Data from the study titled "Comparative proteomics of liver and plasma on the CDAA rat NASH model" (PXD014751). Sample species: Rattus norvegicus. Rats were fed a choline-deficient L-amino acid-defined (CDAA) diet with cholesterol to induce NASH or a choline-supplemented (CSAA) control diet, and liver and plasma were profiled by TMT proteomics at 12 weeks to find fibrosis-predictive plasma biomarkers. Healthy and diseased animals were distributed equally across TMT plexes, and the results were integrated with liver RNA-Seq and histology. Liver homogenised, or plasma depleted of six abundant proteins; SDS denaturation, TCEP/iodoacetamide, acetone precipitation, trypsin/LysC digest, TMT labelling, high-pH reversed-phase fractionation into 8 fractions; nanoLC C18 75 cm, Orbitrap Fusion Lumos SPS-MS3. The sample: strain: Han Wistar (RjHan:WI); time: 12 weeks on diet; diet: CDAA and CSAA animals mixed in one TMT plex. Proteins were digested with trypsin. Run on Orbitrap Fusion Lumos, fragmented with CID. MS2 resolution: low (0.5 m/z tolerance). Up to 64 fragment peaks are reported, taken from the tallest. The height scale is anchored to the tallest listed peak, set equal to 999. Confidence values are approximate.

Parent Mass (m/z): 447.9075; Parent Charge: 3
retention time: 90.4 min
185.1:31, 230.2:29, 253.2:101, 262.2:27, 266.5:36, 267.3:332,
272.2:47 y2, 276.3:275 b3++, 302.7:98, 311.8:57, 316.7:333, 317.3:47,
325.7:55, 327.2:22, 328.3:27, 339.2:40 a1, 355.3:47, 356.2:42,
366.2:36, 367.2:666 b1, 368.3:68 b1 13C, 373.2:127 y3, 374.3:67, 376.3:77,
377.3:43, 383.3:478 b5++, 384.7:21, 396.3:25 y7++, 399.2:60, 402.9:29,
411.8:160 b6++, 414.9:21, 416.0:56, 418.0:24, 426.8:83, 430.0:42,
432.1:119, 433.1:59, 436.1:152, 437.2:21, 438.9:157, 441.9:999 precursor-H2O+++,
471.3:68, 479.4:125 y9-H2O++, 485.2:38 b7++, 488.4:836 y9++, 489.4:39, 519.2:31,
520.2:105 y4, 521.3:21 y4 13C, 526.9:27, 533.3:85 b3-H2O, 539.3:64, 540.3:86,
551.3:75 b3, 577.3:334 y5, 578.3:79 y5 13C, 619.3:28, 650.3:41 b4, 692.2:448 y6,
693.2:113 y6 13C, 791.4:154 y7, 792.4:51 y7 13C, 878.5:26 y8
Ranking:
* [TMT6plex]-HPSVDGFTPR (0.99)
Theoretical neutral mass: 1340.7040 Da | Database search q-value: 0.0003 | Observed mass: 1340.701 Da